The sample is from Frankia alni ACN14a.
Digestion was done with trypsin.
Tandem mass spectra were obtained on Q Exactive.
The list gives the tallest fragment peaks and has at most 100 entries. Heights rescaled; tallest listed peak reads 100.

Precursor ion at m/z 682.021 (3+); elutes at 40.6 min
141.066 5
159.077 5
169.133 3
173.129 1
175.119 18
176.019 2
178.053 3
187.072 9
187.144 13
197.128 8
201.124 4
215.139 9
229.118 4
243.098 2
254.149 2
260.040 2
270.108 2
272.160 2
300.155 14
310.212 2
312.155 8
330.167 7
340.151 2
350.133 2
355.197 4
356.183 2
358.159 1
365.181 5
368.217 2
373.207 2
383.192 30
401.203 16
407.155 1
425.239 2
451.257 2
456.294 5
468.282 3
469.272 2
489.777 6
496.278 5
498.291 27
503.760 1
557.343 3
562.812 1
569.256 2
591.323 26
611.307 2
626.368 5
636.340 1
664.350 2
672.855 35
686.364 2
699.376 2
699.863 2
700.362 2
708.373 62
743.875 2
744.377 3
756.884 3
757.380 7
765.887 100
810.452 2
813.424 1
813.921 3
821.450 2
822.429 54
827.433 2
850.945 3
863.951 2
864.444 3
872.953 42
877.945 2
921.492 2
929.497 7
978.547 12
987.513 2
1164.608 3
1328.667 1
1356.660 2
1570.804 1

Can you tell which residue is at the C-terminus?
Arginine [R].

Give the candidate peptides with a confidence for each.
ADLTIDAYGEPANRTPALR, 99%

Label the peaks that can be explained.
159.08 is a2, 175.12 is y1, 187.07 is b2, 187.14 is internal LT-28, 197.13 is internal LT-18, 201.12 is internal DL-28, 215.14 is internal LT, 229.12 is internal DL, 272.16 is a3, 300.16 is b3, 312.16 is internal DLT-18, 330.17 is internal DLT, 350.13 is internal DAY, 373.21 is a4, 383.19 is b4-18, 401.20 is b4, 407.16 is internal DAYG, 456.29 is y4, 489.78 is y9-17^2, 496.28 is b5-18, 498.29 is y9^2, 557.34 is y5, 562.81 is y10^2, 591.32 is y11^2, 611.31 is b6-18, 672.86 is y12^2, 699.86 is y13-17^2, 700.36 is y13-17^2 isotope, 708.37 is y13^2, 756.88 is y14-18^2, 757.38 is y14-17^2, 765.89 is y14^2, 810.45 is y7-17, 813.42 is y15-18^2, 813.92 is y15-17^2, 822.43 is y15^2, 863.95 is y16-18^2, 864.44 is y16-17^2, 872.95 is y16^2, 929.50 is y17^2, 978.55 is y9-17, 1164.61 is y11-17